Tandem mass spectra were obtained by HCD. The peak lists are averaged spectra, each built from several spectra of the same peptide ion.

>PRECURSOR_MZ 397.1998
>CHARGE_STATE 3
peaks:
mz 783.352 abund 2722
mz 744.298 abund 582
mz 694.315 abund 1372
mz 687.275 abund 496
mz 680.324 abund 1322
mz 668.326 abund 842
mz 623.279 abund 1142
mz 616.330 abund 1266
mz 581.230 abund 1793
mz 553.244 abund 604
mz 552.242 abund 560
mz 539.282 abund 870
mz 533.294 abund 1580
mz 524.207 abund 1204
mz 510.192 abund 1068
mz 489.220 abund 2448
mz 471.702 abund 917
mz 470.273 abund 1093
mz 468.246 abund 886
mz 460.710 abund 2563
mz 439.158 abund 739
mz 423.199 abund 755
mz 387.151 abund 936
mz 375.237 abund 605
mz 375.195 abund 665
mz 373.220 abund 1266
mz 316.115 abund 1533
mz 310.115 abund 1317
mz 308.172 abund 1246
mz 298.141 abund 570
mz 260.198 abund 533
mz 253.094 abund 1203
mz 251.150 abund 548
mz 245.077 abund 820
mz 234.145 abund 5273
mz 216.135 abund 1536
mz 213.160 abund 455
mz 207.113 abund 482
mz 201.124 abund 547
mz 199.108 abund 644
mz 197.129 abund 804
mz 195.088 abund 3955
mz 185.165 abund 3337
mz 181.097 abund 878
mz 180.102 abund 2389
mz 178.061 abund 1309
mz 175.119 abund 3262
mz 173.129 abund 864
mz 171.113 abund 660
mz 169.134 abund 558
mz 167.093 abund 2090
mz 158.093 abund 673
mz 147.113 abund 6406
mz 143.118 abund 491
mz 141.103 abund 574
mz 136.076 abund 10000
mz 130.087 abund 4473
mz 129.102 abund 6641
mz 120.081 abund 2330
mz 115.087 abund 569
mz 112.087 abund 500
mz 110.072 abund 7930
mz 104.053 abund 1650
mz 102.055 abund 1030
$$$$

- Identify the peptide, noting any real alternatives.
  VLGHDEAAYSK
Match probability: 99%
Competing matches: none

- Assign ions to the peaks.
  imm(E) = 102.06 | imm(H) = 110.07 | y1-H2O+ = 129.10 | y1-NH3+ = 130.09 | imm(Y) = 136.08 | int. LG-CO = 143.12 | y1+ = 147.11 | int. GH-CO = 167.09 | int. LG = 171.11 | a2+ = 185.17 | int. GH = 195.09 | y3++ = 199.11 | b2+ = 213.16 | y2-H2O+ = 216.14 | y2+ = 234.15 | int. DE = 245.08 | int. HD = 253.09 | int. LGH = 308.17 | int. GHD = 310.12 | int. DEA = 316.12 | int. DEAA = 387.15 | int. LGHD = 423.20 | int. GHDE = 439.16 | y8++ = 460.71 | y4+ = 468.25 | y9++ = 489.22 | y5+ = 539.28 | y6+ = 668.33 | y7+ = 783.35

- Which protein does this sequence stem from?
  Peptidoglycan-associated lipoprotein (pal, P0A912), residues 155 to 165.

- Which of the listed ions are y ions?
  y1, y2, y3, y4, y5, y6, y7, y8 and y9.